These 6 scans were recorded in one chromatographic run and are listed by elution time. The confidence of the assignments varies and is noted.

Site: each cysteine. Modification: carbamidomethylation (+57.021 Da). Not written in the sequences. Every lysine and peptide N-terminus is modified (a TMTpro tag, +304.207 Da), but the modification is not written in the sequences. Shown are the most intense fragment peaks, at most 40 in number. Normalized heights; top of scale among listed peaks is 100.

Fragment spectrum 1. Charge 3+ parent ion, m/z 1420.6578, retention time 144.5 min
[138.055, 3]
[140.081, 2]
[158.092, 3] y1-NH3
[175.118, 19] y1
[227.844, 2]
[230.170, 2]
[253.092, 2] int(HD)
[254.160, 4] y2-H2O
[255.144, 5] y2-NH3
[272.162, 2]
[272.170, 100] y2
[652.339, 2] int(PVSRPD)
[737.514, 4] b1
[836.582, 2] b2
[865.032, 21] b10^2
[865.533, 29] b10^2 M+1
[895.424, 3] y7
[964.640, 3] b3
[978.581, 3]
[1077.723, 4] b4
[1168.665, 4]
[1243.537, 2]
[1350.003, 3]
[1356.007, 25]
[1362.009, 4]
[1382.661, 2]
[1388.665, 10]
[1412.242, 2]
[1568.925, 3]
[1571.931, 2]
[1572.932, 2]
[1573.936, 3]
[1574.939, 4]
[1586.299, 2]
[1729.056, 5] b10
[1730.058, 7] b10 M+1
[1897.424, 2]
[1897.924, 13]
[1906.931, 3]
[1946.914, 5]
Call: KVQIPVSRPDPEPVS[Phospho]DNEEDS[Phospho]YDEEIHDPR (0.60); else KVQIPVSRPDPEPVSDNEEDS[Phospho]Y[Phospho]DEEIHDPR (0.15); else KVQIPVSRPDPEPVS[Phospho]DNEEDSY[Phospho]DEEIHDPR (0.15)
Same sequence; the site is what is uncertain.
Measured neutral mass: 4258.952 Da

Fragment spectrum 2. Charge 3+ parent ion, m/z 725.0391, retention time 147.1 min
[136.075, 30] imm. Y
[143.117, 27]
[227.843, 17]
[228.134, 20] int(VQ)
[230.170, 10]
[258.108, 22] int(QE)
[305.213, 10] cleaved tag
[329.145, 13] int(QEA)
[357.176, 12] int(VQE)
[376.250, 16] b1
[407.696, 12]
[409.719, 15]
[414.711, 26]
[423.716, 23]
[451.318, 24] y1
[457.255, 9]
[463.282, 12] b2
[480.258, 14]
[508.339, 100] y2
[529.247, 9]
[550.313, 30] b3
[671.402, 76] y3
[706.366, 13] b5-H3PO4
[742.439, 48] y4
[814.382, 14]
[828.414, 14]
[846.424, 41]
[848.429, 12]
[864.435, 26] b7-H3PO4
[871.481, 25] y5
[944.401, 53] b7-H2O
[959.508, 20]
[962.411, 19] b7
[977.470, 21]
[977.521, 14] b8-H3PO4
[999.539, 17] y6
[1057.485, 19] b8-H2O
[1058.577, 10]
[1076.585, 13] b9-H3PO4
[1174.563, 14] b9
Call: ASSS[Phospho]SGTIVQEAYGK (0.55); else ASSSS[Phospho]GTIVQEAYGK (0.40)
Same sequence; the site is what is uncertain.
Measured neutral mass: 2172.095 Da

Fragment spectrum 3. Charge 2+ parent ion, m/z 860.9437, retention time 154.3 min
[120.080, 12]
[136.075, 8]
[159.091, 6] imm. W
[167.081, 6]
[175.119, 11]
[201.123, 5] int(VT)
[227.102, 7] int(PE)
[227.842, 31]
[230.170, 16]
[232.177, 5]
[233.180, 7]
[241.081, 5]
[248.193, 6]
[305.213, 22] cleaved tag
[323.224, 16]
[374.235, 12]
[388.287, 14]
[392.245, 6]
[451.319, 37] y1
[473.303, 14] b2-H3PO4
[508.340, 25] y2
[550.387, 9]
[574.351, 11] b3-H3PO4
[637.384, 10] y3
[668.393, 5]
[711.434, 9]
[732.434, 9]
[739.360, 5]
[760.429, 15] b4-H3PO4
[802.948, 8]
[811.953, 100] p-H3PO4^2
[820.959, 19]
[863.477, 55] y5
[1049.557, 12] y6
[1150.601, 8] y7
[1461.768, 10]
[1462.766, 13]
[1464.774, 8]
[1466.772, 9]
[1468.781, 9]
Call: S[Phospho]VTWPEEGK (0.95)
Backbone bonds with an ion: 6 of 8
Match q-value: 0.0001
Measured neutral mass: 1719.873 Da

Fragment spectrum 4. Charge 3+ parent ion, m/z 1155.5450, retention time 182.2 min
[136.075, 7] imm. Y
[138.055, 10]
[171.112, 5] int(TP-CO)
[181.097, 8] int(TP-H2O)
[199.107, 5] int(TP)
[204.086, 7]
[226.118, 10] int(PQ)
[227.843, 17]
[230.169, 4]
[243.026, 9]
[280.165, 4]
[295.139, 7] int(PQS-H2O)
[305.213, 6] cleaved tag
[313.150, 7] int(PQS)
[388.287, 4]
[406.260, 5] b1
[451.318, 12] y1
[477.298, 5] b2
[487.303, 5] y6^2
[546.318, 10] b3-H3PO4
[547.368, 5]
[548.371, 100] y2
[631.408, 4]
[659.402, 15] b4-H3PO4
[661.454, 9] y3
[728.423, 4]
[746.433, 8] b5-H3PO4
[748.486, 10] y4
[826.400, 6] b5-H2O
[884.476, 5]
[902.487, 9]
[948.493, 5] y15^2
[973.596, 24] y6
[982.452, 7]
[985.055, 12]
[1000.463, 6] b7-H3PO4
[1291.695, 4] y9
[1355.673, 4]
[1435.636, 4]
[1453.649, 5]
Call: TAS[Phospho]ISSS[Phospho]PSEGTPTVGSYGCTPQSLPK (0.60); else TAS[Phospho]ISS[Phospho]SPSEGTPTVGSYGCTPQSLPK (0.15); else TAS[Phospho]ISSSPSEGT[Phospho]PTVGSYGCTPQSLPK (0.10)
Same sequence; the site is what is uncertain.
Measured neutral mass: 3463.613 Da

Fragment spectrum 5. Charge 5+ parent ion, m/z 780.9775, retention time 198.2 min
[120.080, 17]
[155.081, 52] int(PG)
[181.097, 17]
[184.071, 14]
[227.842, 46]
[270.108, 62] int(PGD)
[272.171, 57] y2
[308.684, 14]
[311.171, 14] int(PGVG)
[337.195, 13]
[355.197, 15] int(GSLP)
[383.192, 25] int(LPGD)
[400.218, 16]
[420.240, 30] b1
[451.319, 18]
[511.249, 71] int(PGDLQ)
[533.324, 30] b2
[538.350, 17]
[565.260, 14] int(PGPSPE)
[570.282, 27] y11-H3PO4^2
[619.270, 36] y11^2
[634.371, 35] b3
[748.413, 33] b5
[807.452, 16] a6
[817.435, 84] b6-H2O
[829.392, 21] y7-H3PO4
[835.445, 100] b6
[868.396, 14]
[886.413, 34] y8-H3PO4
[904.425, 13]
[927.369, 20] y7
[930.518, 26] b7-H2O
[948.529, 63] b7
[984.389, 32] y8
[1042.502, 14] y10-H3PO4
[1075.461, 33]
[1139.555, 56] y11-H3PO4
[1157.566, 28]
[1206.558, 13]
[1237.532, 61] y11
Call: DLTGGSLPGDLQPGPSPESEGGPTLPGVGPNYNS[Phospho]PR (0.90)
Backbone bonds with an ion: 10 of 35
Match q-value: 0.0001
Measured neutral mass: 3899.851 Da

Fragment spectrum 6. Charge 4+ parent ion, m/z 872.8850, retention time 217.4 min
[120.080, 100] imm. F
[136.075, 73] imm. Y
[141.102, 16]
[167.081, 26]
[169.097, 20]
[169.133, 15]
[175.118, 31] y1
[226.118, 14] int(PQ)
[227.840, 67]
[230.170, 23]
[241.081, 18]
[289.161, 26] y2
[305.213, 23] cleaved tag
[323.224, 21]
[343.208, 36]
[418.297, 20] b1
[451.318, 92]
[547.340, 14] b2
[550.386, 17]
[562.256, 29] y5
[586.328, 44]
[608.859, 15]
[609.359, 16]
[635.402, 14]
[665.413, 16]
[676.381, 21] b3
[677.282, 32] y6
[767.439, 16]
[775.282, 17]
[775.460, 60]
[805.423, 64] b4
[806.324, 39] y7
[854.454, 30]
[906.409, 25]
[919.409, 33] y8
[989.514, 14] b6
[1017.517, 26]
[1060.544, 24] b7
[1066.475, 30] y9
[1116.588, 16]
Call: LEEEPSASS[Phospho]PQYACDFNLFLEDSADNR (0.75); else LEEEPSAS[Phospho]SPQYACDFNLFLEDSADNR (0.15); else LEEEPSASSPQY[Phospho]ACDFNLFLEDSADNR (0.05)
Same sequence; the site is what is uncertain.
Measured neutral mass: 3487.511 Da

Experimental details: The sample comes from Homo sapiens. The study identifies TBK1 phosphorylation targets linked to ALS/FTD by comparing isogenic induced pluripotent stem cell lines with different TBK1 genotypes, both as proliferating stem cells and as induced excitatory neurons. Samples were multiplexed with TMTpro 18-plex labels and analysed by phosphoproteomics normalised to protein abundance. Experimental condition: method: TMTpro 18-plex, Orbitrap HCD MS2. Protease for the digest: trypsin. The spectra were recorded with HCD fragmentation.